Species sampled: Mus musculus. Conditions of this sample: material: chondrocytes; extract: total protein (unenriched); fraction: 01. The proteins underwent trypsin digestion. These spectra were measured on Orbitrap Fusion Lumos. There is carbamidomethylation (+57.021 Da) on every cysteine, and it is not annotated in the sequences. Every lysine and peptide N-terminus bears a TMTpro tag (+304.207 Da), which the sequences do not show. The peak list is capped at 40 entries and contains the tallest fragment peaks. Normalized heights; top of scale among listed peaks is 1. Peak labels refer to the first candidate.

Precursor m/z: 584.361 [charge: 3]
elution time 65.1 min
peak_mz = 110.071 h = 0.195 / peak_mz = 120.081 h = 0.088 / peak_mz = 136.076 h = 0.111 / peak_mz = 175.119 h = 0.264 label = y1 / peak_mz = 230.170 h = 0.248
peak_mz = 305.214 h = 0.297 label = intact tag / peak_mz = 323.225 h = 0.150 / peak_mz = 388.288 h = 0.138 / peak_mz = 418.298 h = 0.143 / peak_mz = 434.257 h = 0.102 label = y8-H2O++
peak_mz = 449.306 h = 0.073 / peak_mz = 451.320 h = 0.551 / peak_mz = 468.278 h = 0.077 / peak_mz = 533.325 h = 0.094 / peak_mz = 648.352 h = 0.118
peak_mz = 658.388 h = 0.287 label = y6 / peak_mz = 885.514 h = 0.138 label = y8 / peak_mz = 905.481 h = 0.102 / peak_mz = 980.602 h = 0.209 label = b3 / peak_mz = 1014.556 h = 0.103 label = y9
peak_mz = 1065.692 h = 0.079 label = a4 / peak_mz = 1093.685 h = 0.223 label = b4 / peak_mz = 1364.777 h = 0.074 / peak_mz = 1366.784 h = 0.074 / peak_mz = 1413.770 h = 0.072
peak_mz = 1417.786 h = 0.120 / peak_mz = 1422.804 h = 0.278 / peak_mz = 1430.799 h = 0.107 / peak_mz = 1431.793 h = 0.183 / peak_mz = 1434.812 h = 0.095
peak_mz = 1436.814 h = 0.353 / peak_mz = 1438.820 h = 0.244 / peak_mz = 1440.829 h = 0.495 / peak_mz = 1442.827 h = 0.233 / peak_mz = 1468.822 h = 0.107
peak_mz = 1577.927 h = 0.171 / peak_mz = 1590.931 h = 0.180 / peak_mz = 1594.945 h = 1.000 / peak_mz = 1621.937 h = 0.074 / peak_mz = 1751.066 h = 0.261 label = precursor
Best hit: KENLPLSVSR (very strong)
Calculated monoisotopic mass: 1750.0598 Da
Bond coverage: 5 of 9
Source protein: Mitochondrial calcium uniporter regulator 1 (Mcur1, Q9CXD6)
Residues: 134-143
Taxon: Mus musculus
Measured neutral mass: 1750.061 Da
Stretches of unproven order: P5-S9